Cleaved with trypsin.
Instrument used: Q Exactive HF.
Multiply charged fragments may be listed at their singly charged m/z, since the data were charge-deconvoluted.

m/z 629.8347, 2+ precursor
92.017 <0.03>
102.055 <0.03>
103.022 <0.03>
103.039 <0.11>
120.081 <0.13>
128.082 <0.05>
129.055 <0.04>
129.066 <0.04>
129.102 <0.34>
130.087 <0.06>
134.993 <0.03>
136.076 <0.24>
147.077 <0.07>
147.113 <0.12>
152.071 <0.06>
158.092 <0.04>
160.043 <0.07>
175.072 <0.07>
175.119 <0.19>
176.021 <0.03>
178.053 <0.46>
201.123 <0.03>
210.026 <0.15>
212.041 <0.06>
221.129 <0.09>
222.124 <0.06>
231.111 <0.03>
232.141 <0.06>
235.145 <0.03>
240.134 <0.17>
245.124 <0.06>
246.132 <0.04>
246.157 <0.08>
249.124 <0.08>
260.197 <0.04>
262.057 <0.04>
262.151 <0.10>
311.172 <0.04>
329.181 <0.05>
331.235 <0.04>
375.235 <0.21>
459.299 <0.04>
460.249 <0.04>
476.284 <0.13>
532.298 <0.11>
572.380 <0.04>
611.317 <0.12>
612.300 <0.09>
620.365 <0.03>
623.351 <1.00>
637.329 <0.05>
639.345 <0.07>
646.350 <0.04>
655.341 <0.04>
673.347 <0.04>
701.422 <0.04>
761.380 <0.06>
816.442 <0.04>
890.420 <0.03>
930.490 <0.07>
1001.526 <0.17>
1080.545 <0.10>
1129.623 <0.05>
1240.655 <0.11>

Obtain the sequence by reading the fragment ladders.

The uncharged mass of the precursor at m/z 629.8347 (2+) is 1257.655 Da.

y ions, from the C-terminus, starting at water plus a proton (19.018):
y1 147.113: +128.095 = K
y2 260.197: +113.084 = L/I
y3 331.235: +71.038 = A
y4 459.299: +128.064 = Q
y5 572.380: +113.081 = L/I
y6 701.422: +129.042 = E
y7 816.442: +115.020 = D
y8 930.490: +114.048 = N
y9 1001.526: +71.036 = A
y10 1129.623: +128.097 = K
Step from the final y ion to the whole peptide (MH+): 129.04 = E

For the matched peptide, EKANDEIQAIK, the calculated mass is 1257.656 Da. Caveat: nothing in these steps tells L from I.

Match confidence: 0.99
Marked peaks:
129.102	y1-H2O
240.134	b2-H2O
1001.526	y9
147.113	y1
930.490	y8
130.087	y1-NH3
1129.623	y10
329.181	b3
459.299	y4
331.235	y3
701.422	y6
260.197	y2
311.172	b3-H2O
572.380	y5
816.442	y7
102.055	a1